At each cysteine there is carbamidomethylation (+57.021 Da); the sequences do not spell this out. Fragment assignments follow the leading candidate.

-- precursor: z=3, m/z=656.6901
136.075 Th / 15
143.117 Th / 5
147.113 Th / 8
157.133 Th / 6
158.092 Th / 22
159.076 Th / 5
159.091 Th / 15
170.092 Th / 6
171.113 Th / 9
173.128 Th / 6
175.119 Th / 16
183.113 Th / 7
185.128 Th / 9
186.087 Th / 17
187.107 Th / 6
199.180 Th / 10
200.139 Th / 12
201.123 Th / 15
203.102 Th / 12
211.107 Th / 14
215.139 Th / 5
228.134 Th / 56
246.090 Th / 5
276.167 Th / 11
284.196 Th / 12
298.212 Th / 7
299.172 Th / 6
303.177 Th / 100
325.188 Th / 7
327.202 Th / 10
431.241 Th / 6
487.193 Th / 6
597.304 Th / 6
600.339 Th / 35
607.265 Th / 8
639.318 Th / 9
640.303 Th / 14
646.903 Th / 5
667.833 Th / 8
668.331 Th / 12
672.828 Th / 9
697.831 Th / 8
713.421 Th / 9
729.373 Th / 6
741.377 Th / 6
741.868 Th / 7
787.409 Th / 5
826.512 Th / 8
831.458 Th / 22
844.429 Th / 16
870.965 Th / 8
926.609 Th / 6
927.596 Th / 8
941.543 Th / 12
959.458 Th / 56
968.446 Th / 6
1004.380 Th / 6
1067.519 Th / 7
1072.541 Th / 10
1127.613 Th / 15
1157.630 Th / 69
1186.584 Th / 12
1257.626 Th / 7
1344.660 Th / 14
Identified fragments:
| m/z | ion |
|---|---|
| 147.11 | y1 |
| 200.14 | a2 |
| 211.11 | b2-NH3 |
| 228.13 | b2 |
| 284.20 | int. VAL |
| 298.21 | int. ALL |
| 299.17 | int. QVA |
| 327.20 | b3 |
| 431.24 | y3 |
| 672.83 | y12 2+ |
| 729.37 | y13 2+ |
| 787.41 | y6 |
| 844.43 | y7 |
| 870.97 | y16 2+ |
| 959.46 | y8 |
| 1072.54 | y9 |
| 1186.58 | y10 |
| 1257.63 | y11 |
| 1344.66 | y12 |
First choice: VQVALLSANIDGLQDHFK
Estimated probability: 0.99
Close rivals: n/a
Modifications: none
Chemical formula: C88H142N24O27
Theoretical neutral mass: 1967.0476 Da
Error: +0.4 ppm
Bond coverage: 12 of 17
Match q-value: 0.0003
Observed mass: 1967.048 Da

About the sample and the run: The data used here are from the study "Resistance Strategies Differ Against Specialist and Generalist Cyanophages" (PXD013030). The digest was prepared with trypsin. Instrument and fragmentation method: Q Exactive, HCD.